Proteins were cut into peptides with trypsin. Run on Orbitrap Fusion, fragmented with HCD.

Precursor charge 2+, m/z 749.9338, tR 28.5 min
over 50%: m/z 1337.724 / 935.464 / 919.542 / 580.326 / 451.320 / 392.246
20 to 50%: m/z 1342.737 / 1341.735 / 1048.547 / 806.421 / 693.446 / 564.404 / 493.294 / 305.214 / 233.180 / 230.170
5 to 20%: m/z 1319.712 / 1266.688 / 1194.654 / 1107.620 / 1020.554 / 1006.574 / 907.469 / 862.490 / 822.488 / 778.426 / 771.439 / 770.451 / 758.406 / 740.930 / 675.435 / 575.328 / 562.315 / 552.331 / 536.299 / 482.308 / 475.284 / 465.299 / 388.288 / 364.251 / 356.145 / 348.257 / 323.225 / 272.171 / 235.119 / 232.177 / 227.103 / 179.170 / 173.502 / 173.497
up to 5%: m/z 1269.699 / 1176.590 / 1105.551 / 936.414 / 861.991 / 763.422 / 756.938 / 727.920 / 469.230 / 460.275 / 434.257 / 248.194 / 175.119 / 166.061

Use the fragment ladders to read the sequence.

The precursor ion at m/z 749.9338 carries charge 2+, so its neutral mass is 1497.853 Da.

y ladder from the C-terminus, baseline water + proton = 19.018:
y1 451.320: +432.302 = K(+304.21)
y2 564.404: +113.084 = L/I
y3 693.446: +129.042 = E
y4 822.488: +129.042 = E
y5 919.542: +97.054 = P
y6 1006.574: +87.032 = S
y7 1107.620: +101.046 = T
Last y ion to whole peptide (MH+): 391.24 = S with the terminal +304.21

b series (read from the N-terminus; start 1.007, a proton):
b1 392.246: +391.239 = S with the terminal +304.21
b2 493.294: +101.048 = T
b3 580.326: +87.032 = S
b5 806.421: +226.095 = perhaps E + P (order unknown)
b6 935.464: +129.043 = E
b7 1048.547: +113.083 = L/I
The whole peptide (MH+ - H2O) lies 432.30 above the last b ion, matching K(+304.21)

Record: peptide [TMTpro]-STSPEEIK[TMTpro], matched; mass 1497.854 Da, calculated. The steps do not tell L from I, so the letters chosen there are not shown by the ladders.

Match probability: 99%
What each peak is: 451.320 [y1], 564.404 [y2], 693.446 [y3], 822.488 [y4], 919.542 [y5], 460.275 [y5 2+], 1006.574 [y6], 1107.620 [y7], 392.246 [b1], 493.294 [b2], 580.326 [b3], 806.421 [b5], 935.464 [b6], 1048.547 [b7], 675.435 [y3-H2O], 475.284 [b2-H2O], 562.315 [b3-H2O], 364.251 [a1], 465.299 [a2], 552.331 [a3], 778.426 [a5], 907.469 [a6], 1020.554 [a7], 740.930 [precursor-H2O 2+], 227.103 [internal PE], 356.145 [internal PEE], 469.230 [internal PEEI], 305.214 [tag ion]